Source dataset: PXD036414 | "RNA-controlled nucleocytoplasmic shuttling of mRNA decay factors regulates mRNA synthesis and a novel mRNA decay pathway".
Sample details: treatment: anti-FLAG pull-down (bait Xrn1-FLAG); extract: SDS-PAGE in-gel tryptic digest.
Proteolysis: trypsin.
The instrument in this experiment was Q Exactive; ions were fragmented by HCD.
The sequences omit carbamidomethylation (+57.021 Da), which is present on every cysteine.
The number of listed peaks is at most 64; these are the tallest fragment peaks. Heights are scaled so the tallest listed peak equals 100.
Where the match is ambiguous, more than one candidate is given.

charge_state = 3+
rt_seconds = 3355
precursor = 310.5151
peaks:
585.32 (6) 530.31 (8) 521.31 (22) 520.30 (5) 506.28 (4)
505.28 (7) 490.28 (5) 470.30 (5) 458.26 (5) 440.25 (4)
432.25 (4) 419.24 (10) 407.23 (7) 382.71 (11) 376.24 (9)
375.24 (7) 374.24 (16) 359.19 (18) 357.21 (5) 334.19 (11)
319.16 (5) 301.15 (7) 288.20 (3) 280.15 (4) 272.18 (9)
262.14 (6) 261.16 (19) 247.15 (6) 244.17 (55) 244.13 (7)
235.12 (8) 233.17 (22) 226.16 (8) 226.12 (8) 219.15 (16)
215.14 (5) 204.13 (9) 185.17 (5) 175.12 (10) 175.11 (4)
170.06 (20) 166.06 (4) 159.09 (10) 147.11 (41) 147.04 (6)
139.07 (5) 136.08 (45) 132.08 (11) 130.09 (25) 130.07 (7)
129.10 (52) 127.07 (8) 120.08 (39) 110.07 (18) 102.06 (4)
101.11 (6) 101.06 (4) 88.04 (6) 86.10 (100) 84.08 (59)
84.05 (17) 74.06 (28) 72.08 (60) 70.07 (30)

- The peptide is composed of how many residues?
  It has 8 residues.

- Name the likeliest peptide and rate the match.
  1. TDKLLDPK [0.95]

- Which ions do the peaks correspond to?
  70.07: imm. P, 74.06: y1++, 84.08: imm. K-NH3, 86.10: imm. L/I, 88.04: imm. D, 101.11: imm. K, 129.10: y1-H2O, 130.09: y1-NH3, 147.11: y1, 226.16: y2-H2O, 244.17: y2, 357.21: internal-DKL, 359.19: y3, 440.25: b4-H2O, 458.26: b4, 470.30: internal-DKLL

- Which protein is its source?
  Protein KRI1 (KRI1, P42846), residues 92 to 99.

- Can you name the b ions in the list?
  b4.

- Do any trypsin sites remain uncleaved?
  1 left uncut: after K3.